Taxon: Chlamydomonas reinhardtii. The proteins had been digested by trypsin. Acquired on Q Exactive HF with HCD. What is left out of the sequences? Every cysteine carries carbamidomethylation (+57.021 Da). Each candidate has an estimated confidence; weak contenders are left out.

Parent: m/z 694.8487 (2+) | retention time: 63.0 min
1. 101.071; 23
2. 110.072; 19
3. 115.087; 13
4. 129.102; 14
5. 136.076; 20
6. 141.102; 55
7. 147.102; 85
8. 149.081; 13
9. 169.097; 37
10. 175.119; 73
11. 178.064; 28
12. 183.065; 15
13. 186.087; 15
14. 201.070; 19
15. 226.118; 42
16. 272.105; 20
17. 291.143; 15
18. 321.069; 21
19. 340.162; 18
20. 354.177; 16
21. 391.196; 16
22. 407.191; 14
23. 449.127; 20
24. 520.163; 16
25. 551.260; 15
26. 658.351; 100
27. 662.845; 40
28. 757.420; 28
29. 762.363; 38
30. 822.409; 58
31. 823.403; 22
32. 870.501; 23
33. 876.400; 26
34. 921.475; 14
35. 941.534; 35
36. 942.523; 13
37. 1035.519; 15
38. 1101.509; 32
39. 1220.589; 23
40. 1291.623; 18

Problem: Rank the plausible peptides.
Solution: PAGQNVGNFITDR 0.99

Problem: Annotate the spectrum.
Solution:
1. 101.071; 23 imm(Q)
2. 110.072; 19 ?
3. 115.087; 13 ?
4. 129.102; 14 ?
5. 136.076; 20 ?
6. 141.102; 55 a2
7. 147.102; 85 ?
8. 149.081; 13 ?
9. 169.097; 37 b2
10. 175.119; 73 y1
11. 178.064; 28 ?
12. 183.065; 15 ?
13. 186.087; 15 ?
14. 201.070; 19 ?
15. 226.118; 42 b3
16. 272.105; 20 ?
17. 291.143; 15 ?
18. 321.069; 21 ?
19. 340.162; 18 ?
20. 354.177; 16 b4
21. 391.196; 16 y3
22. 407.191; 14 ?
23. 449.127; 20 ?
24. 520.163; 16 ?
25. 551.260; 15 ?
26. 658.351; 100 ?
27. 662.845; 40 ?
28. 757.420; 28 ?
29. 762.363; 38 ?
30. 822.409; 58 y7
31. 823.403; 22 ?
32. 870.501; 23 ?
33. 876.400; 26 ?
34. 921.475; 14 y8
35. 941.534; 35 ?
36. 942.523; 13 ?
37. 1035.519; 15 y9
38. 1101.509; 32 ?
39. 1220.589; 23 y11
40. 1291.623; 18 ?

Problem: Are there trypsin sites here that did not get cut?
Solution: None were missed.

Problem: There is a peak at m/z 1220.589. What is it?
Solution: m/z: 1220.589 | Ion: y11 | Description: the last 11 residues (GQNVGNFITDR), charge 1+

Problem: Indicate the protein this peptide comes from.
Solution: SAP domain-containing protein (CHLRE_09g394065v5, A8J0A0), residues 87 to 99.